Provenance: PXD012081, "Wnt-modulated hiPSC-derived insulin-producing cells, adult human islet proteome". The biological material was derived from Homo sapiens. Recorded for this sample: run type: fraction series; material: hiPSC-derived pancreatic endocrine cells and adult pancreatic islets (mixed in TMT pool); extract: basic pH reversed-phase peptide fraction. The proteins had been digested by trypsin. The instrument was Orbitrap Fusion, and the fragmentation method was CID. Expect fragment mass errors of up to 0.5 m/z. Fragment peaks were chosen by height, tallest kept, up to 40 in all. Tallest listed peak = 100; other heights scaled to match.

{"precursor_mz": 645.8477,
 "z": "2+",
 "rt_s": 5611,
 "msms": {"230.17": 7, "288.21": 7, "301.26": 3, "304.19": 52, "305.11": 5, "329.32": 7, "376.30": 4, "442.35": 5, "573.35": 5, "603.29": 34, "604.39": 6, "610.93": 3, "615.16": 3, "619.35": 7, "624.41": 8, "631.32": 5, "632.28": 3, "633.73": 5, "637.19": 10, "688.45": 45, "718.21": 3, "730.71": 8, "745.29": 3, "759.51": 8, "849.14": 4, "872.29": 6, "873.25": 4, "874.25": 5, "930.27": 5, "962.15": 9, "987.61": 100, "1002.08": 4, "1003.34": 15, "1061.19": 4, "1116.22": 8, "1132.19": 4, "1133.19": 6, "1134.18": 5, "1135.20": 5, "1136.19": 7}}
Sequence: (tmt)-VIMDALDER
Probability correct: 99%
Alternative assignments: none close
Chemical formula: C52[13C]4H96N13[15N]O18S
Calculated mass: 1289.6852 Da
Precursor error: -3.4 ppm
Explained intensity: 63%
Cleavages seen: 6 of 8
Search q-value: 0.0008
Taxon: Homo sapiens
Observed mass: 1289.681 Da
Peak identities: 987.61 (b7+); 304.19 (y2+); 688.45 (b4+); 603.29 (y5+); 637.19 (p-H2O++); 759.51 (b5+); 329.32 (b1+); 604.39 (y5+ isotope); 573.35 (b3+); 442.35 (b2+); 301.26 (a1+)